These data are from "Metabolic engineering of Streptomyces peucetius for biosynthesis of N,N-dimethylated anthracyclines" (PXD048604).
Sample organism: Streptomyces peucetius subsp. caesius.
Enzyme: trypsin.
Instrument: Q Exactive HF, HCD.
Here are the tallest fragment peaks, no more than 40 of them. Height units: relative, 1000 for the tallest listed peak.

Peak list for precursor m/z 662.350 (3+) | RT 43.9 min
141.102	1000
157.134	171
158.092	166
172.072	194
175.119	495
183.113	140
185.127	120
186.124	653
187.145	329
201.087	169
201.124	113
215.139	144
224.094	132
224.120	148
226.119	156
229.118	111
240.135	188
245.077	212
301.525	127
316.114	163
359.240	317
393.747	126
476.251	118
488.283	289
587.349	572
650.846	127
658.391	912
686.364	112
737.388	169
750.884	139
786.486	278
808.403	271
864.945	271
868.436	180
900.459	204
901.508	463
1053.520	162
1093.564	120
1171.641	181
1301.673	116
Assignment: [Carbamidomethyl]-KALDEAEGNVDKAVEALR
Conf.: 70%
Next best: K[Carbamidomethyl]ALDEAEGNVDKAVEALR [20%]
Localization is not certain.
Annotated peaks for the leading candidate:
141.102	1000 unassigned
157.134	171 int(AL-CO)
158.092	166 y1-NH3
172.072	194 int(GN)
175.119	495 y1
183.113	140 unassigned
185.127	120 int(AL)
186.124	653 b1
187.145	329 unassigned
201.087	169 int(EA)
201.124	113 int(LD-CO)
215.139	144 unassigned
224.094	132 unassigned
224.120	148 unassigned
226.119	156 unassigned
229.118	111 int(LD)
240.135	188 b2-NH3
245.077	212 int(DE)
301.525	127 unassigned
316.114	163 int(DEA)
359.240	317 y3
393.747	126 y7++
476.251	118 unassigned
488.283	289 y4
587.349	572 y5
650.846	127 y12++
658.391	912 y6
686.364	112 y13++
737.388	169 unassigned
750.884	139 y14++
786.486	278 y7
808.403	271 y15++
864.945	271 y16++
868.436	180 unassigned
900.459	204 y17++
901.508	463 y8
1053.520	162 unassigned
1093.564	120 unassigned
1171.641	181 y11
1301.673	116 unassigned